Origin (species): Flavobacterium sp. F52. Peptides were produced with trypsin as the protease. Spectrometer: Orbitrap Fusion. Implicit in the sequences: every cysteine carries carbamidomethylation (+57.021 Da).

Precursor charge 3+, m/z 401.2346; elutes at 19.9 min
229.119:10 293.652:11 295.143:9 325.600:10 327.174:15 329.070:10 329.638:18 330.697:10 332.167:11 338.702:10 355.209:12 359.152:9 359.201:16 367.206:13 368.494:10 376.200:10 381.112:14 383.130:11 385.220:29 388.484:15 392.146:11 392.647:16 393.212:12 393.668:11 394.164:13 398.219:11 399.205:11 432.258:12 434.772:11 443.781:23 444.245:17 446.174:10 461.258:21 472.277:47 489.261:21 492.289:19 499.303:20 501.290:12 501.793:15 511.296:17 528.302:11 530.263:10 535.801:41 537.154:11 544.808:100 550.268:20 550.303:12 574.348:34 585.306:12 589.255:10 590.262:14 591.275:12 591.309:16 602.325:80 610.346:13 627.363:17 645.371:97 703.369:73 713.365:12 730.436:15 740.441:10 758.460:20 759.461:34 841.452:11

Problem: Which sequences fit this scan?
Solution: LSDKIFIHTK
Match confidence: very strong

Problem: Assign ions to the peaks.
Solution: 367.206 y3-H2O; 385.220 y3; 398.219 int. FIH; 434.772 y7-H2O 2+; 443.781 y7 2+; 444.245 b4; 492.289 y8-H2O 2+; 501.290 y8 2+; 528.302 b9 2+; 535.801 y9-H2O 2+; 544.808 y9 2+; 627.363 y5-H2O; 645.371 y5; 740.441 y6-H2O; 758.460 y6

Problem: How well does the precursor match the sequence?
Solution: The error is -3.9 ppm relative to the theoretical m/z of 401.2362.